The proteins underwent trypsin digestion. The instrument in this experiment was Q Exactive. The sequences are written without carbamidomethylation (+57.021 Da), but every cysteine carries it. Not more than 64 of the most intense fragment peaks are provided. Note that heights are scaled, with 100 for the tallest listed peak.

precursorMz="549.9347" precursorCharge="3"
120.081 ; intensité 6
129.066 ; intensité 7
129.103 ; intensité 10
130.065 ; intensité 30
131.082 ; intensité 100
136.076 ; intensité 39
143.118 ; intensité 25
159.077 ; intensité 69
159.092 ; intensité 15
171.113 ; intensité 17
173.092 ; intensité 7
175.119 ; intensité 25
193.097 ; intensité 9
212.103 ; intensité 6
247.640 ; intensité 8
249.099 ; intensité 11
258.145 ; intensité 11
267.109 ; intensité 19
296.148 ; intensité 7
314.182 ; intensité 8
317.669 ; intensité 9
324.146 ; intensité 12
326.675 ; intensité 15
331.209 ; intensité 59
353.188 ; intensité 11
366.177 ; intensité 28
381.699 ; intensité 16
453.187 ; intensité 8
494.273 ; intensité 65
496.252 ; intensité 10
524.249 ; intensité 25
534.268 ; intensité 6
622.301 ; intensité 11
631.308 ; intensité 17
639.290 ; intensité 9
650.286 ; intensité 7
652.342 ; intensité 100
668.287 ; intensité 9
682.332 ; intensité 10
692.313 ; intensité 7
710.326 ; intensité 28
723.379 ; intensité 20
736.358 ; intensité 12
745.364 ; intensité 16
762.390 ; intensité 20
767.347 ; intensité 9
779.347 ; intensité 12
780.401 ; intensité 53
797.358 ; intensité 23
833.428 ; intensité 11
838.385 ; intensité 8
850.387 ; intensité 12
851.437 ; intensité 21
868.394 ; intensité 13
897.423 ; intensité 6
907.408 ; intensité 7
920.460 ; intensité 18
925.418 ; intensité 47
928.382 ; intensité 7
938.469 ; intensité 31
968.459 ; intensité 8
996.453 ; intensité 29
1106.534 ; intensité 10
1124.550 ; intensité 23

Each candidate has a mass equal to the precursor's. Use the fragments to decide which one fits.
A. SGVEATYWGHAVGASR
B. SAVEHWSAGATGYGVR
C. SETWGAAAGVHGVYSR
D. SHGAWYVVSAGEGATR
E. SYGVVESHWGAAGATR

B

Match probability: 0.99
Assignments:
- int(AG), 129.066
- a(2), 131.082
- immonium Y, 136.076
- int(AV-CO), 143.118
- b(2), 159.077
- immonium W, 159.092
- int(AV), 171.113
- int(AT), 173.092
- y(1), 175.119
- y(4)(2+), 247.640
- int(EH-H2O), 249.099
- b(3), 258.145
- int(EH), 267.109
- int(HW-CO), 296.148
- y(3)-NH3, 314.182
- y(6)-H2O(2+), 317.669
- int(HW), 324.146
- y(6)(2+), 326.675
- y(3), 331.209
- y(7)-H2O(2+), 353.188
- int(VEH), 366.177
- y(8)-H2O(2+), 381.699
- int(EHW), 453.187
- y(4), 494.273
- a(5), 496.252
- b(5), 524.249
- y(5)-NH3, 534.268
- y(12)-H2O(2+), 622.301
- y(12)(2+), 631.308
- b(13)-H2O(2+), 650.286
- y(6), 652.342
- a(6), 682.332
- b(6)-H2O, 692.313
- b(6), 710.326
- y(7), 723.379
- y(14)-H2O(2+), 736.358
- y(14)(2+), 745.364
- y(8)-H2O, 762.390
- b(7)-H2O, 779.347
- y(8), 780.401
- b(7), 797.358
- y(9)-H2O, 833.428
- b(8)-H2O, 850.387
- y(9), 851.437
- b(8), 868.394
- a(9), 897.423
- b(9)-H2O, 907.408
- y(10)-H2O, 920.460
- b(9), 925.418
- y(10), 938.469
- a(10), 968.459
- b(10), 996.453
- y(11)-H2O, 1106.534
- y(11), 1124.550